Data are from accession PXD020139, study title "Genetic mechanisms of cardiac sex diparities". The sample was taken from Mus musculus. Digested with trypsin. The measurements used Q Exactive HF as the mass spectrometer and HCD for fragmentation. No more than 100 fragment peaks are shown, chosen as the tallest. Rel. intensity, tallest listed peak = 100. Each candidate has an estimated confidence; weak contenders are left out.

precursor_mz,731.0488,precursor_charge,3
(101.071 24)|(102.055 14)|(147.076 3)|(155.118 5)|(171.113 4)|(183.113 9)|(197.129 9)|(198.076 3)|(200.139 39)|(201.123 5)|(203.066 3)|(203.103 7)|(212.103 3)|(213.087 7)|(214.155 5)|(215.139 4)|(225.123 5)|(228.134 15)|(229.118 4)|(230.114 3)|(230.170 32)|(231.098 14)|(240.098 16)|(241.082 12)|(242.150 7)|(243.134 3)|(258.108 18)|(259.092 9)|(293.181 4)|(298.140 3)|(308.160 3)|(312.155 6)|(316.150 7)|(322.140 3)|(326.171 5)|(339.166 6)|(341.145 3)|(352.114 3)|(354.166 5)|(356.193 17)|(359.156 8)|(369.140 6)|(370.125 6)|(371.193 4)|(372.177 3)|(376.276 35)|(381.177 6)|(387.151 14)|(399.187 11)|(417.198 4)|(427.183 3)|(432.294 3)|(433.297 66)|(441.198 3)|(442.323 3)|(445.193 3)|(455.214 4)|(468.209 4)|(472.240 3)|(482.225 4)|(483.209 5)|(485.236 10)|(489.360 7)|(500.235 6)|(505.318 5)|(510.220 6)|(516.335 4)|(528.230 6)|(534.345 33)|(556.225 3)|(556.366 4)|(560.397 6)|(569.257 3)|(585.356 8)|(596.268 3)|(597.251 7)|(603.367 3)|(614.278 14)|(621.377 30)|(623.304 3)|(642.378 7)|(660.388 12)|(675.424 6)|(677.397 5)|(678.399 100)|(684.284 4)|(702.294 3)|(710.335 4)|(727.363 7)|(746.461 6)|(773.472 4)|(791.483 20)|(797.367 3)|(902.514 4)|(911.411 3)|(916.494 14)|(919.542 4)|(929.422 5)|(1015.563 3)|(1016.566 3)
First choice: NLQEEISDLTEQLGSTGK[TMT6plex]
Probability: 0.99
Modified residues: a TMT 6/10/11-plex tag on K18; Calculated monoisotopic mass: 2190.1219 Da; Error: +1.2 ppm; Intensity explained: 80%; Bond coverage: 13 of 17; Source protein: Myosin-7 (Myh7, Q91Z83); Location: 1504-1521; Protein's organism: Mus musculus; Observed mass: 2190.125 Da
Matched peaks: {"y1": 376.276, "y2": 433.297, "y3": 534.345, "y4": 621.377, "y5": 678.399, "y6": 791.483, "y7": 919.542, "b2": 228.134, "b3": 356.193, "b4": 485.236, "b5": 614.278, "b6": 727.363, "b8": 929.422, "y3-H2O": 516.335, "y4-H2O": 603.367, "y5-H2O": 660.388, "y6-H2O": 773.472, "y7-NH3": 902.514, "b3-NH3": 339.166, "b4-NH3": 468.209, "b5-H2O": 596.268, "b5-NH3": 597.251, "b6-NH3": 710.335, "b7-NH3": 797.367, "b8-H2O": 911.411, "a2": 200.139, "int. LG": 171.113, "int. IS-H2O": 183.113, "int. LT-H2O": 197.129, "int. IS": 201.123, "int. SD": 203.066, "int. TE-CO": 203.103, "int. TE-H2O": 213.087, "int. LQ-CO": 214.155, "int. LT": 215.139, "int. EI-H2O": 225.123, "int. DL": 229.118, "int. QE-CO": 230.114, "int. TE": 231.098, "int. QE-H2O": 240.098, "int. EE-H2O": 241.082, "int. LQ": 242.150, "int. EI": 243.134, "int. QE": 258.108, "int. EE": 259.092, "int. ISD-H2O": 298.140, "int. ISD": 316.150, "int. TEQ-H2O": 341.145, "int. EEI-H2O": 354.166, "int. TEQ": 359.156, "int. QEE-H2O": 369.140, "int. LQE": 371.193, "int. EEI": 372.177, "int. QEE": 387.151, "int. SDLT": 417.198, "int. EISD": 445.193, "int. LTEQ": 472.240, "int. LQEE": 500.235, "immonium Q": 101.071, "immonium E": 102.055, "intact tag": 230.170}